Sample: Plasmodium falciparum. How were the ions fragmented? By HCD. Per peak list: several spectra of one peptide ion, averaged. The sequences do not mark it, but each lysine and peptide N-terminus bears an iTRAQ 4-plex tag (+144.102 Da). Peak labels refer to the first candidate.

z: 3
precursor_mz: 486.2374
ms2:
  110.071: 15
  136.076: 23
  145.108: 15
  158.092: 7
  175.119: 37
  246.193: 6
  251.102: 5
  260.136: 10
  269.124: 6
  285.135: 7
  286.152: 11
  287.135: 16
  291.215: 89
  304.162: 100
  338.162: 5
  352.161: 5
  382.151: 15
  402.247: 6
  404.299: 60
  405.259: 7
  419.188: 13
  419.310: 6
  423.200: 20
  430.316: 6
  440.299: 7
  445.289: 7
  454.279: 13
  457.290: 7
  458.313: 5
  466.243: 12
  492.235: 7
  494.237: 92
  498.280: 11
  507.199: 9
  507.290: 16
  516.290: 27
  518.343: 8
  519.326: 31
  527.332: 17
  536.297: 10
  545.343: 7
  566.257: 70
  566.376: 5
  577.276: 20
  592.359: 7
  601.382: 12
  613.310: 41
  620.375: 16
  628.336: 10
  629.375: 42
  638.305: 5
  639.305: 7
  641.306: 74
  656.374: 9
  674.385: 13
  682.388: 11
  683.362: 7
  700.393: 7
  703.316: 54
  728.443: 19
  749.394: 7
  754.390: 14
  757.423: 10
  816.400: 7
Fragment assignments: y(1)+ (175.119) | y(2)+ (304.162) | y(3)+ (419.188) | y(4)+ (566.257) | y(5)+ (703.316) | y(5)++ (352.161) | y(6)+ (816.400) | b(1)+ (260.136) | b(2)+ (423.200) | b(3)+ (494.237) | b(4)+ (641.306) | b(5)+ (754.390) | b(8)++ (577.276) | y(1)-NH3+ (158.092) | y(2)-H2O+ (286.152) | y(2)-NH3+ (287.135) | a(3)+ (466.243) | a(4)+ (613.310) | int. HF (285.135) | imm H (110.071) | imm Y (136.076) | tag ion (145.108)
Candidate peptides:
1. DYAFIHFDER: 99%
PTMs: only the fixed ones; Elemental formula: C65[13C]3H93N16[15N]O19; Explained intensity: 53%; Order not shown by the fragments: none